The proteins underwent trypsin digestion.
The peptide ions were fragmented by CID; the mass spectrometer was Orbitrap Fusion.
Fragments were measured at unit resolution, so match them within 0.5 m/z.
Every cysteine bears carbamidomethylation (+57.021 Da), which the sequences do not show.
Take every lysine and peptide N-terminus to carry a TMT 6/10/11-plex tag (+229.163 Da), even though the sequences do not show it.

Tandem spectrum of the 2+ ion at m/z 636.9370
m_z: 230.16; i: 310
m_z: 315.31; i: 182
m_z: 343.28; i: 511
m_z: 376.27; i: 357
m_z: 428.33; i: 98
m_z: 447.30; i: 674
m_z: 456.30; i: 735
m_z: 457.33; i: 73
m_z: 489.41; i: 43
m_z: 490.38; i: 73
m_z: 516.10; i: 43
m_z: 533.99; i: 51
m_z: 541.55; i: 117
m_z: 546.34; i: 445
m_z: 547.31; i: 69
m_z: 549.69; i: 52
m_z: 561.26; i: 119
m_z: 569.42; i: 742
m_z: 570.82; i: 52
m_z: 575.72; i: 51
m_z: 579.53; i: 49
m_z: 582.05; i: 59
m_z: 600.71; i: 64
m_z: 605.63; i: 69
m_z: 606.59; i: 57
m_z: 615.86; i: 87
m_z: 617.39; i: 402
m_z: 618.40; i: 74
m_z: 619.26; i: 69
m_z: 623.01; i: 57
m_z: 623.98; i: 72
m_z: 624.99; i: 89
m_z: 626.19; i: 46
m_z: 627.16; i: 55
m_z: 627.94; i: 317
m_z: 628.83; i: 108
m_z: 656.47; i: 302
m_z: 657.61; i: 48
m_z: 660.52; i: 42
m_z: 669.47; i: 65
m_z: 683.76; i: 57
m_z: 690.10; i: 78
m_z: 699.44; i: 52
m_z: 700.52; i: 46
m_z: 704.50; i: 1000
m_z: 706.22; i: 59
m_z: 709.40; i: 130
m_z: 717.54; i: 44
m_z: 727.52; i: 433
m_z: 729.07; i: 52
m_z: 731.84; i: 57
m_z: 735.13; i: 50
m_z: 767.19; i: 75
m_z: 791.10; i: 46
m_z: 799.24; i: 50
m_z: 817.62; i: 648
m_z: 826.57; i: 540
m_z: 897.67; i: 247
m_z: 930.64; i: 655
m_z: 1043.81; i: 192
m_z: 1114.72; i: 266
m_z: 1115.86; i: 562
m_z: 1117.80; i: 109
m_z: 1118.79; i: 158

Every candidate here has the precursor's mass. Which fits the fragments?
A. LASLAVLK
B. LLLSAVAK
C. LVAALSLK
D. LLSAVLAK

B, LLLSAVAK.

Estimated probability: 99%
Peak labels: 376.27: y1 | 447.30: y2 | 546.34: y3 | 617.39: y4 | 704.50: y5 | 817.62: y6 | 930.64: y7 | 343.28: b1 | 456.30: b2 | 569.42: b3 | 656.47: b4 | 727.52: b5 | 826.57: b6 | 897.67: b7 | 709.40: b5-H2O | 315.31: a1 | 428.33: a2 | 541.55: a3 | 627.94: prec-H2O^2+ | 457.33: b2 iso1 | 547.31: y3 iso1 | 618.40: y4 iso1 | 657.61: b4 iso1